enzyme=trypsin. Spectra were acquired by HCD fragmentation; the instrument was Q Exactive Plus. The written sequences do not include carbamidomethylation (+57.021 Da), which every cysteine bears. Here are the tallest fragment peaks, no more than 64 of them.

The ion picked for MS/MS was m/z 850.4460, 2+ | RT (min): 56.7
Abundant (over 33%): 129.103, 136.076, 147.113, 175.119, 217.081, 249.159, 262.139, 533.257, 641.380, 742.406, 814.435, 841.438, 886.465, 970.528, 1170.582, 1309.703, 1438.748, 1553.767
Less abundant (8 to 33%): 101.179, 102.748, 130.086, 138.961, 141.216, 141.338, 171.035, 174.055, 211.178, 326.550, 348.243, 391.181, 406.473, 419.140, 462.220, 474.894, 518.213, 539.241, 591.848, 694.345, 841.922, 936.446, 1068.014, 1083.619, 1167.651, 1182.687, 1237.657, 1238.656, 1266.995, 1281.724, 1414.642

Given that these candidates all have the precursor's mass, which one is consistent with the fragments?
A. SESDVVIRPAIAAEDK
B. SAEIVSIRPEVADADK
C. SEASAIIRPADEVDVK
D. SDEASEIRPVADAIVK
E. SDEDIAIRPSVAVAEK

Final answer: A, SESDVVIRPAIAAEDK. Matched b and y ions: 21 for A, 4 for B, 4 for C, 2 for D and 2 for E.

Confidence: 99%
Assigned peaks: y1-H2O (129.103) | y1-NH3 (130.086) | y1 (147.113) | b2 (217.081) | y2 (262.139) | y3 (391.181) | b4 (419.140) | y4 (462.220) | b5 (518.213) | y5 (533.257) | y11²⁺ (591.848) | y12²⁺ (641.380) | y14²⁺ (742.406) | y8 (814.435) | parent-H2O²⁺ (841.438) | parent-NH3²⁺ (841.922) | b8 (886.465) | y9 (970.528) | y10 (1083.619) | b11 (1167.651) | y11 (1182.687) | b12 (1238.656) | a13 (1281.724) | b13 (1309.703) | b14 (1438.748) | b15 (1553.767)